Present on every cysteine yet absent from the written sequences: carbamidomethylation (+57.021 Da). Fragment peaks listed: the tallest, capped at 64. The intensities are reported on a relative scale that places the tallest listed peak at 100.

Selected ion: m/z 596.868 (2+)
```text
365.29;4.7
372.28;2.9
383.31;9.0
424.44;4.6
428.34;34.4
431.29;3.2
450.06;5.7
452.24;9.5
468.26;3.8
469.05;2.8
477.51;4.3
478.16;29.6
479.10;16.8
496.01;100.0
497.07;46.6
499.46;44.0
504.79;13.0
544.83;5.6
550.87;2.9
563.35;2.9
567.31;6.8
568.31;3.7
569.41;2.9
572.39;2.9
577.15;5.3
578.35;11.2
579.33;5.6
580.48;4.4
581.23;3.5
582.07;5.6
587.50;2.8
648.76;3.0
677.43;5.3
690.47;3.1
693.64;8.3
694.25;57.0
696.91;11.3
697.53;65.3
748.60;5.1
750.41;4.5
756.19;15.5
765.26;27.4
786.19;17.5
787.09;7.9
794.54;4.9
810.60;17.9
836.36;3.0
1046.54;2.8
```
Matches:
1) [-17.0265]-QLGTIVVAPLAK (prob. 90%)
Modifications: cyclisation to pyroglutamate on the N-terminus; Formula: C56H97N13O15; Cleavages seen: 5 of 11; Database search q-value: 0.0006; Precursor neutral mass: 1191.721 Da; Stretches of unproven order: Q1-T4, P9-A11
Identified fragments:
- 697.53: y7
- 694.25: b7
- 499.46: y5
- 428.34: y4
- 478.16: b5-18
- 765.26: b8
- 810.60: y8
- 578.35: b6-17
- 383.31: b4
- 579.33: b6-17+i
- 677.43: b7-17
- 748.60: b8-17
- 365.29: b4-18
- 468.26: a5
- 1046.54: b11

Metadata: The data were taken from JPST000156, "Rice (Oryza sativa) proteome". Origin (species): Oryza sativa. Conditions of this sample: material: undifferentiated cultured cells; extract: tryptic digest. The peptides result from digestion with trypsin. Spectra were acquired on LTQ Orbitrap. Fragment tolerance: 0.5 m/z.